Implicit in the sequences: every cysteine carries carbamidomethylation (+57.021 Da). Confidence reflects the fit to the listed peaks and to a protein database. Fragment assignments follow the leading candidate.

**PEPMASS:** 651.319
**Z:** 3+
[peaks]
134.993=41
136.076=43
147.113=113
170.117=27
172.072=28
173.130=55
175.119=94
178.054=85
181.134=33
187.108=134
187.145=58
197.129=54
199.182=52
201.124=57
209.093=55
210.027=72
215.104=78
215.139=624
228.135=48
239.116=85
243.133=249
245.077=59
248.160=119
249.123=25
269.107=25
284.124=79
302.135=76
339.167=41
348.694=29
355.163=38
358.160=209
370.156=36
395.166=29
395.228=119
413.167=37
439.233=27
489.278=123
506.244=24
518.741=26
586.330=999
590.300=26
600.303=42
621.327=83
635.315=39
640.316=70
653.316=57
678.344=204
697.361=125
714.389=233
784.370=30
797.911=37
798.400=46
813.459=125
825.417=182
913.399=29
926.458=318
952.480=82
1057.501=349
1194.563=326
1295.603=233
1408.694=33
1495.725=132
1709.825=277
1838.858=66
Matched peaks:
- y1, 147.113
- y2, 248.160
- y3, 395.228
- y5, 621.327
- y6, 678.344
- y7, 825.417
- y8, 926.458
- y9, 1057.501
- y10, 1194.563
- y11, 1295.603
- y12, 1408.694
- y13, 1495.725
- y14^2, 797.911
- y15, 1709.825
- y16, 1838.858
- b2, 243.133
- b3, 358.160
- a2, 215.139
- internal SI-28, 173.130
- internal VS, 187.108
- internal SI, 201.124
- internal DV, 215.104
- internal TH, 239.116
- internal ED, 245.077
- internal TF, 249.123
- internal HM, 269.107
- internal GPE, 284.124
- internal DVS, 302.135
- internal THM, 370.156
- internal SITH, 439.233
Sequence: LEDVSITHMTFGPEFTK (prob. 0.99)
Modified residues: none | Formula: C88H134N20O28S | Calculated mass: 1950.9397 Da | Share of listed intensity explained: 60% | Backbone bonds with an ion: 15 of 16 | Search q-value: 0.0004 | Source protein: Prohibitin-1 (PHB1, P40961) | Position in protein: 167-183 | Residues whose order the peaks leave open: P13-E14

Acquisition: Species in the dataset: Chlamydomonas reinhardtii and Saccharomyces cerevisiae. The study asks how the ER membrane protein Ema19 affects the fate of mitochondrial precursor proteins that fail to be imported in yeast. Yeast grown in full glucose medium, glass-bead lysis, GFP-Trap pull-down, on-bead trypsin digest, C18 stage tips; 30 cm C18 column, 90 min gradient, Q Exactive HF, data-dependent top15 HCD. Conditions of this sample: material: cell lysate; medium: full medium with 2% glucose; extract: GFP-Trap co-immunoprecipitation, on-bead tryptic digest. Protein digestion was performed with trypsin. Acquired on Q Exactive HF. Peaks come from MaxQuant's processed lists, in which most multiply charged fragments are given as 1+.